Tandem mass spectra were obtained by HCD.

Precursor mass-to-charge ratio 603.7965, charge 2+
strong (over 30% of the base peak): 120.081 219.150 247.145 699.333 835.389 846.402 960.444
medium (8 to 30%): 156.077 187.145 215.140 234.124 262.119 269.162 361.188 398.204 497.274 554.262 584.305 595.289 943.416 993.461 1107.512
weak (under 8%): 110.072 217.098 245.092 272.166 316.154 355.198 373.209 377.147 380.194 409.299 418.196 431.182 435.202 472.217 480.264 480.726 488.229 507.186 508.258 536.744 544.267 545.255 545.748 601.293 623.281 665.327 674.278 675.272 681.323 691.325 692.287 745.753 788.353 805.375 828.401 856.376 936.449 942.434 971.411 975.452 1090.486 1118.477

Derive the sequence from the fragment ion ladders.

From precursor m/z 603.7965 and charge 2+, the neutral mass comes to 1205.578 Da.

y ions read from the C-terminal end; the starting point is water plus a proton (19.018):
y1 156.077: +137.059 = H
y2 269.162: +113.085 = L/I
y3 398.204: +129.042 = E
y4 497.274: +99.070 = V
y5 584.305: +87.031 = S
y6 699.333: +115.028 = D
y7 846.402: +147.069 = F
y8 960.444: +114.042 = N
y9 1107.512: +147.068 = F
Gap between the last y ion and the whole peptide (MH+): 99.07 = V

b series, N-terminal residue first, counted from a proton (1.007):
b2 247.145: +246.138 = perhaps F + V (order unknown)
b3 361.188: +114.043 = N
b4 508.258: +147.070 = F
b5 623.281: +115.023 = D

The matched peptide is VFNFDSVELH, calculated mass 1205.572 Da. The mass differences alone cannot distinguish L from I.

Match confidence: 99%
Peaks accounted for: y1 156.08; y2 269.16; y3 398.20; y4 497.27; y5 584.31; y6 699.33; y7 846.40; y8 960.44; y8^2+ 480.73; y9 1107.51; y9^2+ 554.26; b2 247.15; b3 361.19; b4 508.26; b5 623.28; y3-H2O 380.19; y6-H2O 681.32; y8-H2O 942.43; y8-NH3 943.42; y8-NH3^2+ 472.22; y9-NH3 1090.49; y9-H2O^2+ 545.26; y9-NH3^2+ 545.75; a2 219.15; a4 480.26; a5 595.29; FN-CO internal 234.12; FN internal 262.12; NFD internal 377.15; imm(H) 110.07; imm(F) 120.08